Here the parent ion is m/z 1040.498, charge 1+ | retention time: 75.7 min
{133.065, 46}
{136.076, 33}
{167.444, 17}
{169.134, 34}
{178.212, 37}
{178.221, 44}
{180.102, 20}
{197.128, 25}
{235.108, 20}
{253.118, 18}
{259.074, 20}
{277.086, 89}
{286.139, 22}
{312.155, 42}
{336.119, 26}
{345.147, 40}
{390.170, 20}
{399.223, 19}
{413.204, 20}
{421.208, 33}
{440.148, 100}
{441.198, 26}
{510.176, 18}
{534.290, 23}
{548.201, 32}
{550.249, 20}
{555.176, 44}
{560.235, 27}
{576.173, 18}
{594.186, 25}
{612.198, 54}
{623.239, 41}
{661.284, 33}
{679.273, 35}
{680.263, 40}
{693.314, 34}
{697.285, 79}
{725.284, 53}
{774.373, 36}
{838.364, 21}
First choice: M[Oxidation]EYDGILIA (prob. 0.99)
PTMs: oxidation on M1; Calculated mass: 1039.4896 Da; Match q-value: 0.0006; Source protein: Carbamoyl-phosphate synthase [ammonia], mitochondrial (CPS1, P31327); Measured neutral mass: 1039.491 Da; Stretches of unproven order: M1-E2, I8-A9
Peak annotations:
277.09	b2
440.15	b3
555.18	b4
612.20	b5
725.28	b6
838.36	b7
548.20	b5-CH4SO
594.19	b5-H2O
661.28	b6-CH4SO
774.37	b7-CH4SO
697.29	a6
286.14	DGI internal
336.12	YDG internal
399.22	DGIL internal
136.08	imm Y

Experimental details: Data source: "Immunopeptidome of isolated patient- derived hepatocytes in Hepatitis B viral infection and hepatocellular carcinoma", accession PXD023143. Derived from Homo sapiens. Prep note: protease digestion skipped. Acquisition: HCD on Orbitrap Fusion Lumos.